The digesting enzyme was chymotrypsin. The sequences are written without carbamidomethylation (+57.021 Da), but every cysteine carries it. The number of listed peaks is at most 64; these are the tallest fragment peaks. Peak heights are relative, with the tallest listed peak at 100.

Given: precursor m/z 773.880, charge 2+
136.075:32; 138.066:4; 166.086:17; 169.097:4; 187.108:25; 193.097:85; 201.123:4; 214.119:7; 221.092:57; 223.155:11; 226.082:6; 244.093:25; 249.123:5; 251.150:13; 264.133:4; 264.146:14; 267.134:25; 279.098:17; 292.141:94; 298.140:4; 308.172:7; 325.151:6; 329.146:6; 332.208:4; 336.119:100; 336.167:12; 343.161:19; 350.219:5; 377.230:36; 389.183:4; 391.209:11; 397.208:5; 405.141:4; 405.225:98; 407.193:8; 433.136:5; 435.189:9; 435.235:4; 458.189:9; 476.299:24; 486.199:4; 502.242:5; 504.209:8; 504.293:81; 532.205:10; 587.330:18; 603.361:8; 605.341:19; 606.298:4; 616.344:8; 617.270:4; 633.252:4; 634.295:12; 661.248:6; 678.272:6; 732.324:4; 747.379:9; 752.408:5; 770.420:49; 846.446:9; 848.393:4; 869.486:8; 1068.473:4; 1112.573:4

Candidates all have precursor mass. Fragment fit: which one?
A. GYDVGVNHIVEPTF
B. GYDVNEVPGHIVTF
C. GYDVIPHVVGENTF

Option B, GYDVNEVPGHIVTF.

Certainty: 0.99
What each peak is:
136.075 → imm. Y
166.086 → y1
193.097 → a2
221.092 → b2
249.123 → y2-H2O
267.134 → y2
292.141 → internal-PGH
308.172 → internal-GHI
325.151 → internal-VNE-H2O
329.146 → internal-DVN
336.119 → b3
343.161 → internal-VNE
350.219 → internal-HIV
391.209 → internal-VPGH
405.225 → internal-PGHI
407.193 → a4
435.189 → b4
458.189 → internal-DVNE
504.293 → internal-PGHIV
532.205 → b5-NH3
605.341 → internal-PGHIVT
616.344 → y5
661.248 → b6-NH3
678.272 → b6
752.408 → y7-H2O
770.420 → y7
869.486 → y8
1068.473 → b10
1112.573 → y10